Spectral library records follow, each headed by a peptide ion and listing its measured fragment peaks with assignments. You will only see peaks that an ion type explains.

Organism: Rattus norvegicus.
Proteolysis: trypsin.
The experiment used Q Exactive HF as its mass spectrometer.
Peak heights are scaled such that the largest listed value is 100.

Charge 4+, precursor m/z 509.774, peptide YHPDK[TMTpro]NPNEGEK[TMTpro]
110.071 44 immonium H
136.075 8 immonium Y
159.076 8 internal EG-CO
169.060 5 internal EG-H2O
184.108 3 internal NP-CO
187.071 7 internal EG
212.103 17 internal NP
213.087 4 internal PD
226.082 2 internal NE-H2O
226.163 5 y1++
244.093 3 internal NE
273.134 27 a2
301.129 100 b2
305.214 26 intact tag
341.145 6 internal PNE
451.319 96 y1
489.265 2 y6++
521.767 7 b6-NH3++
547.351 3 internal K[TMTpro]N
562.351 19 y2-H2O
578.803 3 b7++
580.362 24 y2
619.374 5 y3-H2O
637.383 40 y3
645.388 14 internal PDK[TMTpro]
662.377 2 internal DK[TMTpro]N
720.345 4 b10-NH3++
728.859 3 b10++
748.416 6 y4-H2O
759.431 96 internal PDK[TMTpro]N
766.425 11 y4
880.467 3 y5
945.510 11 b5
970.524 13 internal PDK[TMTpro]NPN
1031.557 9 a6
1059.552 50 b6
1270.648 8 b8
Certainty: 99%

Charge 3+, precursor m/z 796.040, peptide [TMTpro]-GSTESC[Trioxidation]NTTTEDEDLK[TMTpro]
185.092 14 internal TT-H2O
198.087 2 internal NT-H2O
199.072 3 internal ES-H2O
203.103 10 internal TT
213.087 3 internal TE-H2O
216.098 2 internal NT
217.082 4 internal ES
227.066 6 internal ED-H2O
231.098 9 internal TE
245.077 11 internal ED
305.215 13 intact tag
328.114 4 internal TED-H2O
346.125 8 internal TED
360.104 7 internal DED
362.236 24 b1
447.172 3 internal TTED
449.268 23 b2
451.320 100 y1
489.146 3 internal EDED
522.321 3 a3
532.305 5 b3-H2O
550.316 26 b3
564.404 44 y2
651.365 5 a4
661.349 6 b4-H2O
661.420 3 y3-H2O
679.359 63 b4
679.432 46 y3
738.396 4 a5
748.381 6 b5-H2O
766.391 40 b5
790.465 7 y4-H2O
808.476 21 y4
899.372 4 b6-H2O
905.491 6 y5-H2O
917.384 7 b6
923.501 42 y5
1003.430 2 a7
1013.413 3 b7-H2O
1031.427 9 b7
1034.533 8 y6-H2O
1052.544 18 y6
1114.464 18 b8-H2O
1132.475 20 b8
1153.591 14 y7
1215.513 8 b9-H2O
1254.639 4 y8
1316.561 5 b10-H2O
Certainty: 90%